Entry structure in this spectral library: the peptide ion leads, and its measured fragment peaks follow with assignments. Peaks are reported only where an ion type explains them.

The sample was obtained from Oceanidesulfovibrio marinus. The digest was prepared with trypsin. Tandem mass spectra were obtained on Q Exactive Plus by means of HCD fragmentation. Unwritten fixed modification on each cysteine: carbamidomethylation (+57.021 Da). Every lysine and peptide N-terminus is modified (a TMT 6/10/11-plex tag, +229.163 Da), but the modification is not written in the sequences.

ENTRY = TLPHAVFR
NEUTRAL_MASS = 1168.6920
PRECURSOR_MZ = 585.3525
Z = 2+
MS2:
175.119 ... 100 y1
110.071 ... 41 immonium H
230.170 ... 38 tag ion
375.228 ... 29 b5++
339.709 ... 28 b4++
726.404 ... 24 y6
444.301 ... 21 b2
331.217 ... 19 b1
How sure: very strong, 98%

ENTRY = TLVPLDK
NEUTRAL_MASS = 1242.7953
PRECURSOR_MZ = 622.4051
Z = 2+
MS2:
701.438 ... 100 y4
543.370 ... 88 b3
376.275 ... 78 y1
230.170 ... 60 tag ion
444.301 ... 54 b2
331.217 ... 26 b1
868.533 ... 17 b6
515.374 ... 13 a3
800.507 ... 13 y5
913.590 ... 9 y6
491.301 ... 8 y2
613.398 ... 8 precursor-H2O++
416.307 ... 6 a2
303.222 ... 6 a1
753.504 ... 4 b5
How sure: very strong, 98%

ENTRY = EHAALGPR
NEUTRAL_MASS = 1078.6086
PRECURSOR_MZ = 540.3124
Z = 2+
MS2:
312.166 ... 100 y3-NH3
359.212 ... 98 b1
638.345 ... 93 b4
721.410 ... 87 y7
230.170 ... 85 tag ion
255.145 ... 83 y2-NH3
175.119 ... 73 y1
751.430 ... 64 b5
808.450 ... 59 b6
567.309 ... 51 b3
531.802 ... 44 precursor-NH3++
319.676 ... 42 b4++
584.352 ... 41 y6
496.270 ... 38 b2
331.218 ... 36 a1
531.308 ... 31 precursor-H2O++
329.193 ... 24 y3
110.071 ... 24 immonium H
272.172 ... 21 y2
How sure: very strong, 99%